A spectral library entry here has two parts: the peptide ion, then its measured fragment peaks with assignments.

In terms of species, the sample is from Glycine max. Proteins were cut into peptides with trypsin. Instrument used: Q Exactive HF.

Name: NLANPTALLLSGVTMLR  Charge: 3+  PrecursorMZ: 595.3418
129.101 <100>
130.065 <352>
136.075 <193>
143.116 <40>
147.112 <55>
159.091 <81>
170.059 <67>
173.128 <47>
175.119 <359> y1
181.095 <59>
183.112 <70>
185.128 <53> internal LA
199.180 <75> internal LL-CO
200.139 <377> a2
227.175 <52> internal LL
227.963 <49>
228.134 <354> b2
252.134 <98> y4-NH3++
258.144 <67> internal LSG
275.922 <56>
297.155 <53>
299.171 <120> b3
333.604 <72>
366.180 <63>
383.229 <96> internal PTAL
449.791 <76>
520.287 <336> y4
575.353 <131>
619.356 <96> y5
665.323 <100> b7-NH3
676.380 <506> y6
682.351 <94> b7
763.411 <999> y7
778.410 <97> b8-NH3
795.447 <111> b8
876.493 <395> y8
878.495 <106>
989.585 <101> y9
1173.705 <82> y11
Estimated probability: 99%

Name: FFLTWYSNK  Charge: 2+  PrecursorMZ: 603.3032
84.045 <14>
84.081 <41> imm(K-NH3)
86.097 <236> imm(L/I)
101.071 <12>
103.055 <23>
104.053 <25>
114.042 <14>
116.070 <13>
120.081 <999> imm(F)
129.102 <104> y1-H2O
130.065 <38>
130.074 <21>
130.086 <19> y1-NH3
136.076 <46> imm(Y)
147.113 <51> y1
158.069 <15>
159.091 <81> imm(W)
175.119 <34>
187.107 <62>
187.144 <23> internal LT-CO
201.123 <25>
215.103 <25>
215.138 <27> internal LT
217.134 <12>
226.118 <31>
229.118 <32>
233.165 <28>
244.129 <22> y2-NH3
246.090 <14>
260.139 <21> internal TW-CO
261.157 <78> y2
267.149 <420> a2
286.148 <12>
288.134 <65> internal TW
295.144 <164> b2
313.150 <17>
322.154 <25> internal WY-CO
330.173 <12> y3-H2O
331.160 <19> y3-NH3
348.187 <129> y3
350.149 <16> internal WY
351.201 <14>
362.207 <12> internal FLT
383.207 <42> internal LTW-H2O
401.217 <14> internal LTW
427.104 <13>
464.289 <13>
473.283 <68>
493.238 <12> y4-H2O
494.229 <13> y4-NH3
511.251 <104> y4
620.352 <62>
697.330 <78> y5
719.420 <21>
765.455 <19>
798.376 <95> y6
830.448 <19>
860.457 <11>
866.500 <29>
893.448 <17> y7-H2O
911.460 <84> y7
979.584 <18>
1058.537 <14> y8
1094.609 <18>
Estimated probability: 99%